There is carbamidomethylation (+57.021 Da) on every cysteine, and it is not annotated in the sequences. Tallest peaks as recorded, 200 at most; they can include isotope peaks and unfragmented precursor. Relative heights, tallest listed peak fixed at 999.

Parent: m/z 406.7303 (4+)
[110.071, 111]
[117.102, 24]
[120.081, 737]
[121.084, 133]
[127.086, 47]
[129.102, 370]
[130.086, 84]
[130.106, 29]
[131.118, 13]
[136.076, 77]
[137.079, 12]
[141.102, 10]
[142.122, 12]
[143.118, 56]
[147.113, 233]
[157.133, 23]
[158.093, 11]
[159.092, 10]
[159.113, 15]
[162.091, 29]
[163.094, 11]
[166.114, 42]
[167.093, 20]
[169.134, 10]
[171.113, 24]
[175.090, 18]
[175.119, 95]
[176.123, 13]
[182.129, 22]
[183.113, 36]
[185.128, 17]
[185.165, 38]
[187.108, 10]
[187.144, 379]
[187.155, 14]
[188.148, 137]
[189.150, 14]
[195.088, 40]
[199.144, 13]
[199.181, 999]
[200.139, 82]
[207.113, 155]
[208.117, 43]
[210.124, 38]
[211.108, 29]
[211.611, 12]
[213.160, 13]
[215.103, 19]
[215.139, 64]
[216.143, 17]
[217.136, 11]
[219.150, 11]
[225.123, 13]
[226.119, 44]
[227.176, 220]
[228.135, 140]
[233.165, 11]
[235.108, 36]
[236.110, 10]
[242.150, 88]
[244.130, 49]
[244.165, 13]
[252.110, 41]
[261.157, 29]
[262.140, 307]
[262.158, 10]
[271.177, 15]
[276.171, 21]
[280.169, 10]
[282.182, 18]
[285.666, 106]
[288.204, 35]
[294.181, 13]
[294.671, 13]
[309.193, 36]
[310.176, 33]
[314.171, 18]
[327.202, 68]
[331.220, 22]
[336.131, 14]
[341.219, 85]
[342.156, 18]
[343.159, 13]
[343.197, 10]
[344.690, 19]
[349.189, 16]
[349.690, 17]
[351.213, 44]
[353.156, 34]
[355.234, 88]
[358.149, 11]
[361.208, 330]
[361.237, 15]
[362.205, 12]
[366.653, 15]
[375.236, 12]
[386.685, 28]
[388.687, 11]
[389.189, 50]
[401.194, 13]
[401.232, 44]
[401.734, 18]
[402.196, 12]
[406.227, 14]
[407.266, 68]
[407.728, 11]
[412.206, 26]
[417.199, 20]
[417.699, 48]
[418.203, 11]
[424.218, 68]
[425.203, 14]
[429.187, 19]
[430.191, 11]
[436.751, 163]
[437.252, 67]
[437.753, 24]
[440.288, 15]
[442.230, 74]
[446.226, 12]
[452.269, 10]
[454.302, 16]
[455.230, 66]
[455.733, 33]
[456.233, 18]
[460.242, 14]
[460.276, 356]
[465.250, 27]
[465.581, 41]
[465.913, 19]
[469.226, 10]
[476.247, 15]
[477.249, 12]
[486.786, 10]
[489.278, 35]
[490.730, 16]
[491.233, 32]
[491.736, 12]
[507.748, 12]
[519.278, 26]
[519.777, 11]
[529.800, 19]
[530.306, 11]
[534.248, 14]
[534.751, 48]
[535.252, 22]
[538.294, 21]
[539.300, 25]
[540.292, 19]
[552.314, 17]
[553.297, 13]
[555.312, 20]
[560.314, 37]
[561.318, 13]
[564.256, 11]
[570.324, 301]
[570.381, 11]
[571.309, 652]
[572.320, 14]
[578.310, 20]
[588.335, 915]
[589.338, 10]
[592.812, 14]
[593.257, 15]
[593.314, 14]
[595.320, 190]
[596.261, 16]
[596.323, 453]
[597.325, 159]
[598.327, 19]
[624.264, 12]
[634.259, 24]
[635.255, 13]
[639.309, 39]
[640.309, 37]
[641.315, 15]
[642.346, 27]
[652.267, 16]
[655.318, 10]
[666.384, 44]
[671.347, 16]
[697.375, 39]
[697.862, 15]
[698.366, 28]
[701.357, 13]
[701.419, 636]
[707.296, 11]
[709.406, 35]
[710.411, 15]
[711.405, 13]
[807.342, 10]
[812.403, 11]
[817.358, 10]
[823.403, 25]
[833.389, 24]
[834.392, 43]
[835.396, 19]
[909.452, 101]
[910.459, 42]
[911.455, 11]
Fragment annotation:
immonium H	110.071
immonium F	120.081
immonium F iso1	121.084
y1-NH3	158.093
y1	175.119
y1 iso1	176.123
a2	185.165
b2	213.160
b3	341.219
y6 2+	349.189
y3	375.236
b4	440.288
y8-H2O 2+	446.226
y8 2+	455.230
y8 2+ iso1	455.733
y8 2+ iso2	456.233
y4	489.278
y9 2+	519.278
y9 2+ iso1	519.777
y5	560.314
y5 iso1	561.318
b5-NH3	570.324
y10 2+	592.812
y10 2+ iso1	593.314
y11 2+	642.346
y6	697.375
y12-NH3 2+	697.862
y7	812.403
y8	909.452
y8 iso1	910.459
y8 iso2	911.455
Best match: IVQVFKPDHANISR, 0.99
Modifications: none
Cleavages seen: 11 of 13
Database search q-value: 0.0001
Another precursor seems to contribute: FSFGHYNTNK (3+, m/z 405.52): y1 147.113, b2 235.108, y2 261.157, y3 362.205, y4 476.247, y5 639.309, y7 833.389

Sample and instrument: The proteins had been digested by trypsin. Run on Orbitrap Exploris 480, fragmented with HCD.